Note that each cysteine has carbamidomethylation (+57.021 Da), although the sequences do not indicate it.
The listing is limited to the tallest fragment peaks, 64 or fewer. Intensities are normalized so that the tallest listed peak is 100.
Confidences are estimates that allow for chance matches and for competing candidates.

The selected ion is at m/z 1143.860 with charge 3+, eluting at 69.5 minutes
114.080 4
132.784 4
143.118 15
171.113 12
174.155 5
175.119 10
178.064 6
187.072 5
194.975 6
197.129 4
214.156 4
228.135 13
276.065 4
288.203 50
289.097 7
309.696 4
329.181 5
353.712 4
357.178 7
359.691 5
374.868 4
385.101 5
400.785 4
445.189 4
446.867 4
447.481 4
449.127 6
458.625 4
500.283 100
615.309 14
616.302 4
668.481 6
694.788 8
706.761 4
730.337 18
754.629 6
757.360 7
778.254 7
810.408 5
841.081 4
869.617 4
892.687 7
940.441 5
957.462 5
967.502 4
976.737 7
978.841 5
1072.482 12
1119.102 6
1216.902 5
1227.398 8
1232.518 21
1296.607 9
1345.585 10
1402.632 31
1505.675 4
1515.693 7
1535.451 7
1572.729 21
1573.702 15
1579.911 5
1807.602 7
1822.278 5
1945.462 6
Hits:
1) AVGEPM(ox)RPLAEECCQLGLGLCDQVDDPDLR - 0.99
Modified residues: oxidation on M6
Intensity explained: 66%
Backbone bonds with an ion: 18 of 29
Source protein: Importin-4 (IPO4, Q8TEX9)
Residues: 554-583
Measured neutral mass: 3428.558 Da
Residues the ladder does not order: A1-V2, P5-R7, P8-L9, A10-E12, C13-L16, Q23-V24, P27-D28
Ions assigned:
y4+: 500.283
y2+: 288.203
y12+: 1402.632
y14+: 1572.729
y10+: 1232.518
y6+: 730.337
a2+: 143.118
y5+: 615.309
b3+: 228.135
b2+: 171.113
y9+: 1072.482
y11+: 1345.585
y1+: 175.119
b12+: 1296.607
b7+: 757.360
y13+: 1515.693
CQ internal: 289.097
b4+: 357.178
CCQ internal: 449.127
a4+: 329.181
y8-NH3+: 940.441
GE internal: 187.072
y8+: 957.462
b27-NH3++: 1505.675
b9+: 967.502
CD internal: 276.065

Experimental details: Material from Homo sapiens was analysed. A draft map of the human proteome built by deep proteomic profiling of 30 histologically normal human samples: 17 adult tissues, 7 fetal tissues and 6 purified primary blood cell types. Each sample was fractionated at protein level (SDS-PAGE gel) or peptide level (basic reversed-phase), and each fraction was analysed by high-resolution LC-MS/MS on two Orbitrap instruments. Recorded for this sample: clinical group: histologically normal; time: adult; material: testis; extract: basic reversed-phase peptide fractionation; method: basic reversed-phase fractionation, LTQ Orbitrap Elite; fraction: 06. The digesting enzyme was trypsin. Ion dissociation was performed by HCD.